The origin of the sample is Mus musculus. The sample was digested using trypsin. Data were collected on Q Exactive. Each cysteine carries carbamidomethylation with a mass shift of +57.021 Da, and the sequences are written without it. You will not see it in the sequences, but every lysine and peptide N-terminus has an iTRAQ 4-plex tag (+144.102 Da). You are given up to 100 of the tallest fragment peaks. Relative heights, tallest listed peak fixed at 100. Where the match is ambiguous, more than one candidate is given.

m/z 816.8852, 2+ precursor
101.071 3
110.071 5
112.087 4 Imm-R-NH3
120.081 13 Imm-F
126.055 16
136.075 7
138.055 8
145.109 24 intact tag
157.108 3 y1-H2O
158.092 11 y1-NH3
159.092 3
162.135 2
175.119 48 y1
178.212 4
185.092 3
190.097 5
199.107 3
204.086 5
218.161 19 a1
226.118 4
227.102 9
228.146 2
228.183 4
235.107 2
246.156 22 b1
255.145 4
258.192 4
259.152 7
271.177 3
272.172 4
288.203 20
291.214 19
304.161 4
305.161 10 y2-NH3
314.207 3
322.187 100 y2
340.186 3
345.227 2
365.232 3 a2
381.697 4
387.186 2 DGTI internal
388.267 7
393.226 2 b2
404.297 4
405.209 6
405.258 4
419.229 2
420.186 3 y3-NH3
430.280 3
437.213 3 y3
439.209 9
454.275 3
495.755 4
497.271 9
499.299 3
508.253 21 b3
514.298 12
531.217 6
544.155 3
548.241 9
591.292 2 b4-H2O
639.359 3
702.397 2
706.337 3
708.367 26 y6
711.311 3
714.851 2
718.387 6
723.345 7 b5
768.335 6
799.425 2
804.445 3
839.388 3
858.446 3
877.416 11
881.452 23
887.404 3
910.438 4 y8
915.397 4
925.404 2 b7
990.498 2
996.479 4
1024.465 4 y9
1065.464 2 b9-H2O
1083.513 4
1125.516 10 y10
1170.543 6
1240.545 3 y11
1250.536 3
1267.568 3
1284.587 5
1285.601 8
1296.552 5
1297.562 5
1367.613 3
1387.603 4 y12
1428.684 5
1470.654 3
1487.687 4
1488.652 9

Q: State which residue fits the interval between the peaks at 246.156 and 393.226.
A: The separation is 147.070, consistent with phenylalanine (F) at residue mass 147.068.

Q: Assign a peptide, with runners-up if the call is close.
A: TFDTNSDGTIDFR
Confidence in the match: 99%
Alternatives: -

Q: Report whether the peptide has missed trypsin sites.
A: It has none.

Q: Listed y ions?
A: y1, y2, y3, y6, y8, y9, y10, y11 and y12.